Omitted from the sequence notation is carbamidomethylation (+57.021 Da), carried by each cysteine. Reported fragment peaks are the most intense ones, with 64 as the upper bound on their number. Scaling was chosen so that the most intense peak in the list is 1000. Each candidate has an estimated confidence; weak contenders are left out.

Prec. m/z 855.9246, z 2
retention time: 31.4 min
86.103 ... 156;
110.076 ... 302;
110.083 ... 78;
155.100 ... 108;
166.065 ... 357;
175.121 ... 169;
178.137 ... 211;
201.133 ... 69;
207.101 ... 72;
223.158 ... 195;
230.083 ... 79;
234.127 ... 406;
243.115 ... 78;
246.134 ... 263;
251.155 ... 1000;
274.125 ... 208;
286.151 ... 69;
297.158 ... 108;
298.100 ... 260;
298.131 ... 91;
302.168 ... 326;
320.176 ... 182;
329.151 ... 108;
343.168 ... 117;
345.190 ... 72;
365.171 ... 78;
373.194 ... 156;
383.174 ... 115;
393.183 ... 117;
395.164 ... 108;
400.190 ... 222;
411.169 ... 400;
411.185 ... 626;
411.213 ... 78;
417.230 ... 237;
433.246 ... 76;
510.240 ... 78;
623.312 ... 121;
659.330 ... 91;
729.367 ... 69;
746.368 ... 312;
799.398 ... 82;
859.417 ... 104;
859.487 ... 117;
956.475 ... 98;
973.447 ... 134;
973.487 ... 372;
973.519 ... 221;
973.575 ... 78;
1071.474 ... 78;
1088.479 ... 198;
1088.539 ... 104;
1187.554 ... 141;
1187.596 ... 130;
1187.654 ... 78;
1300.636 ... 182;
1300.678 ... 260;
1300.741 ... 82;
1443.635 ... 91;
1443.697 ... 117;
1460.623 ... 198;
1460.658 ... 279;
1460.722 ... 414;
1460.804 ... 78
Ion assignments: 175.12: y1 | 223.16: a2 | 230.08: DN internal | 243.12: NQ internal | 251.16: b2 | 274.13: CL internal | 286.15: y2-NH3 | 298.10: HC internal | 329.15: VDN internal | 343.17: DNL internal | 373.19: CLV internal | 383.17: a3 | 393.18: b3-H2O | 400.19: y3-NH3 | 411.19: b3 | 417.23: y3 | 623.31: b5 | 659.33: y5 | 729.37: y6-NH3 | 746.37: y6 | 799.40: y13++ | 859.49: y7 | 956.48: y8-NH3 | 973.52: y8 | 1071.47: y9-NH3 | 1088.54: y9 | 1187.60: y10 | 1300.68: y11 | 1443.70: y12-NH3 | 1460.72: y12
Likeliest peptide: IHCLVDNLSLENQR (secure)
Monoisotopic mass: 1709.8519 Da | Error: -10.1 ppm

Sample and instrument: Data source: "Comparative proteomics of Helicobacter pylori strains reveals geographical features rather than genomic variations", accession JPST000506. Sample conditions: organism: Helicobacter pylori. Proteolysis: trypsin.